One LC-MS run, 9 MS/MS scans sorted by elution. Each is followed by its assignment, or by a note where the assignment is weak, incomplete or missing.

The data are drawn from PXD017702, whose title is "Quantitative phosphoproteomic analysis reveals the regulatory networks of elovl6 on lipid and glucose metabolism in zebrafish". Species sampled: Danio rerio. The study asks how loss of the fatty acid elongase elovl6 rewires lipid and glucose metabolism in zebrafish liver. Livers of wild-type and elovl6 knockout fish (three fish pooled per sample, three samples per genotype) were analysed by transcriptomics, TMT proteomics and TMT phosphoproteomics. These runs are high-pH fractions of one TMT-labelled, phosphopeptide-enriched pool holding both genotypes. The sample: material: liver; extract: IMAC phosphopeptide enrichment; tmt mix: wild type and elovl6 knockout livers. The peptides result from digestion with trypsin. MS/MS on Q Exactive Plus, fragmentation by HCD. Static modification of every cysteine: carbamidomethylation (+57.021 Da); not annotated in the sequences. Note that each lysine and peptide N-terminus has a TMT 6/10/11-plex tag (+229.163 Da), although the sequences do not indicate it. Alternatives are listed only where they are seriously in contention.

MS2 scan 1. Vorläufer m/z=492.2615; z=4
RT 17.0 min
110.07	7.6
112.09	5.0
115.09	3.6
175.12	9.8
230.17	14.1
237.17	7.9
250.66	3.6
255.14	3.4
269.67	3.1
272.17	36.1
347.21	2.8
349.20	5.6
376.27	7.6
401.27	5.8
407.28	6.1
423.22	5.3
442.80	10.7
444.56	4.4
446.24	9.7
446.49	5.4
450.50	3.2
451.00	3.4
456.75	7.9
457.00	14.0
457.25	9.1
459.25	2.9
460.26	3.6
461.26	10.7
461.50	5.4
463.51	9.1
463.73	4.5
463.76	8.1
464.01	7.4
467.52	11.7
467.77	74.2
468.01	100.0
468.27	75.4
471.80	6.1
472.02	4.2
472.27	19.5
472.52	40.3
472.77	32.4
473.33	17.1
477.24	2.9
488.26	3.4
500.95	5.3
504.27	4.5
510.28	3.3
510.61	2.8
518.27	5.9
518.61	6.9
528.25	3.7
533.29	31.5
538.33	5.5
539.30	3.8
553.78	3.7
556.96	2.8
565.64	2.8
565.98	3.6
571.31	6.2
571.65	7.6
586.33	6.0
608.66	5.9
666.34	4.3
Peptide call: RNQS[Phospho]NDELARPK
How sure: near certain, 99%
Modifications: phosphorylation on S4
Theoretical neutral mass: 1965.0199 Da
From protein: F-BAR domain only protein 2 (fcho2, Q502I9)
Residues: 414-425
Assignments:
468.01	p-98^4+i
468.27	p-98^4+2i
467.77	p-98^4
473.33	y2
230.17	cleaved tag
237.17	y2^2
376.27	y1
471.80	y6^2
407.28	y5^2
586.33	y8^2
349.20	b4-98^2
112.09	Imm-R-17
463.73	b6-98^2
528.25	b7-98^2
250.66	b2^2

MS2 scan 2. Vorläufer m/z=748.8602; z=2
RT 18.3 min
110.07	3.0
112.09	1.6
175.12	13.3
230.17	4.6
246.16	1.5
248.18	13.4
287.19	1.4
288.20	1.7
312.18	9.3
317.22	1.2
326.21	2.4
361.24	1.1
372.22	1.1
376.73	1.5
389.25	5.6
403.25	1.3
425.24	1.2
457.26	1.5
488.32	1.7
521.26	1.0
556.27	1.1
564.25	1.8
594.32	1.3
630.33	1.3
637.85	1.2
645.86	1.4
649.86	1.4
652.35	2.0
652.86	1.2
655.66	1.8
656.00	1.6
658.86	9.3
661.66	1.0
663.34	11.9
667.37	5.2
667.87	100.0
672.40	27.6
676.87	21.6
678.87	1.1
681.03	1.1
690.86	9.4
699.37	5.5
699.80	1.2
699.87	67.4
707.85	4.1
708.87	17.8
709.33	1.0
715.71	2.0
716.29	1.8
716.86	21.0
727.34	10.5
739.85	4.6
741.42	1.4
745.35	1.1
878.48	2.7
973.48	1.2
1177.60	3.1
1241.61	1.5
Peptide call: GM[Oxidation]SHS[Phospho]PSVTLR
How sure: near certain, 98%
Modifications: oxidation on M2 and phosphorylation on S5
Theoretical neutral mass: 1495.7057 Da
From protein: Prospero homeobox protein 1a isoform X1 (prox1a, A0AC58HM34)
Residues: 175-185
Assignments:
699.87	p-98^2
672.40	y6
716.86	p-64^2
175.12	y1
727.34	b5-98
389.25	y3
739.85	p-18^2
230.17	cleaved tag
110.07	Imm-H
878.48	y8-98
488.32	y4
288.20	y2
112.09	Imm-R-17
457.26	b3-64
287.19	b1
741.42	y7-98
594.32	b4-64
556.27	b9-98^2
372.22	y3-17
521.26	b3

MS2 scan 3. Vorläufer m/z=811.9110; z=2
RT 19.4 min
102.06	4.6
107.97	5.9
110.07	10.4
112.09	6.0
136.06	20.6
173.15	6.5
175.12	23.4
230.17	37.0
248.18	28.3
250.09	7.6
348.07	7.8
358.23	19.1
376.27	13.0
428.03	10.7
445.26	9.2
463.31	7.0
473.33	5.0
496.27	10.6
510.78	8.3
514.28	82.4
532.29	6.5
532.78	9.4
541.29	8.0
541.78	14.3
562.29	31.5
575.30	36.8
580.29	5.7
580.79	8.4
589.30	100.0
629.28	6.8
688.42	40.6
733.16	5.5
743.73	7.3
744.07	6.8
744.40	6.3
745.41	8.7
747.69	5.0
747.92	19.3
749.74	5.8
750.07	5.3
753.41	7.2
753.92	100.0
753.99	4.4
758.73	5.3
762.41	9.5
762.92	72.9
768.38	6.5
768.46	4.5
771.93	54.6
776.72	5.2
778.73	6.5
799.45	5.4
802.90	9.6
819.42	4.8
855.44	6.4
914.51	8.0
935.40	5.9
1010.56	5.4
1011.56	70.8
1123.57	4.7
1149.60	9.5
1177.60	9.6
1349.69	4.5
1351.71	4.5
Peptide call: QSS[Phospho]PPEPQSK
How sure: near certain, 98%
Modifications: phosphorylation on S3
Theoretical neutral mass: 1621.8118 Da
From protein: Serine/arginine repetitive matrix 2 (srrm2, F1QLP6)
Residues: 749-758
Assignments:
514.28	b3-98
762.92	p-98^2
1011.56	y7
688.42	y4
230.17	cleaved tag
358.23	b1
376.27	y1
802.90	p-18^2
445.26	b2
914.51	y6
463.31	y2
935.40	b6
799.45	y5-18
102.06	Imm-E

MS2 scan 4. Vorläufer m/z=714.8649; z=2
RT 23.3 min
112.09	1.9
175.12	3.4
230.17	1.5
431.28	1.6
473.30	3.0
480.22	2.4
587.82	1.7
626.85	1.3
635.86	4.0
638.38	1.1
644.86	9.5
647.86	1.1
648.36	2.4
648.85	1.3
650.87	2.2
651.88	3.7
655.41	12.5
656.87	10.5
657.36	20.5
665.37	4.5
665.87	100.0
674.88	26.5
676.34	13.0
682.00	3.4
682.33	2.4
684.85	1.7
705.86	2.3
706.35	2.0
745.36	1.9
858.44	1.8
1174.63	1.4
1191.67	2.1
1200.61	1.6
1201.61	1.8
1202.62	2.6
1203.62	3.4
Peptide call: SRLS[Phospho]PVSMSR
How sure: near certain, 98%
Modifications: phosphorylation on S4
Theoretical neutral mass: 1427.7159 Da
From protein: RNA-binding motif protein 4.3 (rbm4.3, Q6NXC1)
Residues: 305-314
Assignments:
665.87	p-98^2
676.34	y6
655.41	b4-98
175.12	y1
473.30	b2
480.22	y4
705.86	p-18^2
706.35	p-17^2
745.36	y7-98
112.09	Imm-R-17
858.44	y8-98
230.17	cleaved tag

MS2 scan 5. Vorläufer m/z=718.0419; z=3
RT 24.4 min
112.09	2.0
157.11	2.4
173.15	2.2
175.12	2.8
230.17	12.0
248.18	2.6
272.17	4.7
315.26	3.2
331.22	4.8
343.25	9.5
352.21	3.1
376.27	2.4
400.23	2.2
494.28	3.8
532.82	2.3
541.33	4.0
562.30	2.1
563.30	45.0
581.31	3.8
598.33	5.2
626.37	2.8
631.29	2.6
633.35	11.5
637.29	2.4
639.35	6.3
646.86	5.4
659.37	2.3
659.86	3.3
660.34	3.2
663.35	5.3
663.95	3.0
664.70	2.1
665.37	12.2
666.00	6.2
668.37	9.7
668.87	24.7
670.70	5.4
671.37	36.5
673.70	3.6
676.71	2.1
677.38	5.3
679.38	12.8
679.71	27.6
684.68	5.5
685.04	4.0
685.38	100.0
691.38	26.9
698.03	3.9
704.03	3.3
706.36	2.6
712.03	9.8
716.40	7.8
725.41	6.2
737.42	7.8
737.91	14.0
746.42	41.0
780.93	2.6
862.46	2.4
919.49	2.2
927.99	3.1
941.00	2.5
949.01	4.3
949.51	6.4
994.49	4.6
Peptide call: TYS[Phospho]PPSETVVRPTRPR
How sure: very likely, 90%
Alternative assignments: TYSPPS[Phospho]ETVVRPTRPR - long shot, 10%
These differ only in where the modification sits.
Modifications: phosphorylation on S3
Theoretical neutral mass: 2151.1041 Da
From protein: Caspase-9 (casp9, F1QSB1)
Residues: 142-157
Assignments, taking the likeliest candidate:
685.38	p-98^3
563.30	b3-98
746.42	y13^2
737.91	y13-17^2
230.17	cleaved tag
712.03	p-18^3
737.42	y13-18^2
331.22	b1
272.17	y2
541.33	y9^2
494.28	b2
626.37	y5
175.12	y1
780.93	y14-98^2
157.11	y1-18
862.46	y15-98^2
532.82	y9-17^2
112.09	Imm-R-17

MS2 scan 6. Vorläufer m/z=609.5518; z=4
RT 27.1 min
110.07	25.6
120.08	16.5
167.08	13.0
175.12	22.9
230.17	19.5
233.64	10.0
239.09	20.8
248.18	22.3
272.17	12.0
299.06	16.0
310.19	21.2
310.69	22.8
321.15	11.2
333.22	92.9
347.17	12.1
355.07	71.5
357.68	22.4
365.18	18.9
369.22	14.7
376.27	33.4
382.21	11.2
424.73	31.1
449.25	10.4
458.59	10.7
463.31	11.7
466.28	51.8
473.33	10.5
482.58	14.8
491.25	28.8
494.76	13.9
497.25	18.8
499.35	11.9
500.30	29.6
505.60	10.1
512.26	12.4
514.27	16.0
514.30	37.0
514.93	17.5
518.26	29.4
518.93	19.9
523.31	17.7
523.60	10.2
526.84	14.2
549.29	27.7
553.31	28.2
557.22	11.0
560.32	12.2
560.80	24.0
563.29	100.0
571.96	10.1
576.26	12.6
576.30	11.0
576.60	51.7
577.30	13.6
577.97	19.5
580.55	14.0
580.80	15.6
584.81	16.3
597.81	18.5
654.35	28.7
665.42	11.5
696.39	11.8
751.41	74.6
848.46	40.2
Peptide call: RIPS[Phospho]PQHPPTS[Phospho]PPTSPPPR
How sure: very likely, 90%
Alternative assignments: RIPS[Phospho]PQHPPT[Phospho]SPPTSPPPR - long shot, 10%
These differ only in where the modification sits.
Modifications: phosphorylation on S4 and phosphorylation on S11
Theoretical neutral mass: 2434.1763 Da
From protein: Drebrin-like protein A isoform X1 (si:dkey-40c11.2, F1QWF1)
Residues: 376-394
Assignments, taking the likeliest candidate:
563.29	b7^2
333.22	b4-98^2
751.41	y7
466.28	y4
848.46	y8
514.30	b7-98^2
424.73	y8^2
654.35	y6
553.31	y5
110.07	Imm-H
175.12	y1
230.17	cleaved tag
369.22	y3
494.76	b6^2
577.30	int(PPTSPP)
272.17	y2
499.35	b2
665.42	b4-98
382.21	b4^2
449.25	y4-17
233.64	y4^2

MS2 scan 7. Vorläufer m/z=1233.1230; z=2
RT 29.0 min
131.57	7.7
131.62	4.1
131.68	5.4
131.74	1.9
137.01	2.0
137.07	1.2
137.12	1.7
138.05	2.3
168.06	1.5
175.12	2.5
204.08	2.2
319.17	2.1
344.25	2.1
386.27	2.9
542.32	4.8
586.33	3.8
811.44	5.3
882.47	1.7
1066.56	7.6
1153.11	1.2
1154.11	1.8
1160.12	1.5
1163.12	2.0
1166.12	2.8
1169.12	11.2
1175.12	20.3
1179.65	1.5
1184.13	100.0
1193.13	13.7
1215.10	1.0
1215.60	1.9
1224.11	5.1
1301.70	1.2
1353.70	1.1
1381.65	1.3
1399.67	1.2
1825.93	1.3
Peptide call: RSS[Phospho]TGSLNSSLPSAPQPAVGSR
How sure: toss-up, 55%
Alternative assignments: RS[Phospho]STGSLNSSLPSAPQPAVGSR - long shot, 30%
These differ only in where the modification sits.
From protein: BRISC and BRCA1-A complex member 1 (babam1, Q6AXK4)
Residues: 33-54
Assignments, taking the likeliest candidate:
1184.13	p-98^2
1066.56	y11
811.44	y8
1224.11	p-18^2
542.32	b3-98
586.33	y6
386.27	b1
175.12	y1
319.17	y3
882.47	y9
1179.65	y12
1825.93	y19
1381.65	b11-18
1399.67	b11
1301.70	b11-98
1353.70	y14

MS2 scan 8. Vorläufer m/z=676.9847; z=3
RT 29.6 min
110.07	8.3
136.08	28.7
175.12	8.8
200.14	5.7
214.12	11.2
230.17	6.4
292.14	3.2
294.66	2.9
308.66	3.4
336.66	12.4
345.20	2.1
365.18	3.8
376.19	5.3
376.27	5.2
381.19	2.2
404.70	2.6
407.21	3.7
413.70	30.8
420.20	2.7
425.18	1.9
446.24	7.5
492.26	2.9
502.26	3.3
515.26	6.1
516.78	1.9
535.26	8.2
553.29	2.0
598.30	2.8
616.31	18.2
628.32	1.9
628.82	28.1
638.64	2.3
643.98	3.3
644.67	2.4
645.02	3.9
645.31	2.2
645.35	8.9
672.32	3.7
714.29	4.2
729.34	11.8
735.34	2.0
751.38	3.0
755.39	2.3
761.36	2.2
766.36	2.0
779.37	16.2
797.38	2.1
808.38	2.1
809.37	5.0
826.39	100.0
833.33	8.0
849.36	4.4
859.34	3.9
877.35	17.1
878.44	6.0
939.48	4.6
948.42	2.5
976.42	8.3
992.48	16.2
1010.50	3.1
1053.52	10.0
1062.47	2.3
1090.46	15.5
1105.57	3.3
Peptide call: TDS[Phospho]TYVNIPGHQMTR
How sure: very likely, 90%
Alternative assignments: T[Phospho]DSTYVNIPGHQMTR - long shot, 5%
These differ only in where the modification sits.
Modifications: phosphorylation on S3
Theoretical neutral mass: 2027.9339 Da
From protein: Uncharacterized protein isoform X1 (zgc:198329, A0AC58HGS0)
Residues: 359-373
Assignments, taking the likeliest candidate:
826.39	y7
413.70	y7^2
136.08	Imm-Y
616.31	b4-98
877.35	b5
779.37	b5-98
992.48	b7-98
1090.46	b7
336.66	y5^2
729.34	y6
214.12	int(VN)
1053.52	y9
175.12	y1
976.42	b6
110.07	Imm-H
535.26	y4
446.24	b2
230.17	cleaved tag
515.26	b3-98
878.44	b6-98
809.37	y7-17
939.48	y8
849.36	a5
714.29	b4
859.34	b5-18
365.18	y6^2
672.32	y5
407.21	y3
1105.57	b8-98
292.14	int(PGH)
420.20	int(PGHQ)
404.70	y7-18^2
948.42	a6
1062.47	a7
808.38	y7-18

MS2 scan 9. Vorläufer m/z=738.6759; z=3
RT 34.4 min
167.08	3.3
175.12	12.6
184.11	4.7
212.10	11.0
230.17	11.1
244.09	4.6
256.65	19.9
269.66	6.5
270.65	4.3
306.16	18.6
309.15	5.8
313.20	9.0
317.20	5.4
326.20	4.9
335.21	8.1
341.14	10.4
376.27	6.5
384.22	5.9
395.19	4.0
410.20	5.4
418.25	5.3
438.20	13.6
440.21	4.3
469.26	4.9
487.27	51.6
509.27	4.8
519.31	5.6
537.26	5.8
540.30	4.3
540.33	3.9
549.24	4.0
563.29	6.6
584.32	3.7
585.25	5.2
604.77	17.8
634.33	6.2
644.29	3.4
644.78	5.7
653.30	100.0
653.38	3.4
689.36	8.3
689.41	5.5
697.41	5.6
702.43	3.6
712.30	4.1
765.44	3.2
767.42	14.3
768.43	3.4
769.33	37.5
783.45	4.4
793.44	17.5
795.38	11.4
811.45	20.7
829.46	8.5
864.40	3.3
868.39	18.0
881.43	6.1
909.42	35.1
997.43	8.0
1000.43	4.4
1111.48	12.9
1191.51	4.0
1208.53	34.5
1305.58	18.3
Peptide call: STS[Phospho]PLNPPNEVGYNEMR
How sure: near certain, 98%
Modifications: phosphorylation on S3
Theoretical neutral mass: 2213.0027 Da
From protein: LIM domain only protein 7 isoform X1 (lmo7a, A0A8M9QJL3)
Residues: 1157-1173
Assignments:
653.30	y11^2
487.27	b3-98
769.33	y6
909.42	b6
1208.53	y10
811.45	b6-98
306.16	y2
1305.58	y11
868.39	y7
604.77	y10^2
438.20	int(PPNE)
1111.48	y9
175.12	y1
795.38	b5
230.17	cleaved tag
212.10	int(NP)
341.14	int(PNE)
997.43	y8
881.43	a6
309.15	int(NPP)
537.26	int(PPNEV)
644.78	y11-17^2
697.41	b5-98
317.20	b1
418.25	b2
585.25	b3
184.11	int(NP-28)
244.09	int(NE)
440.21	int(PNEV)
712.30	y5
1191.51	y10-17
549.24	y4
584.32	b4-98
644.29	y11-18^2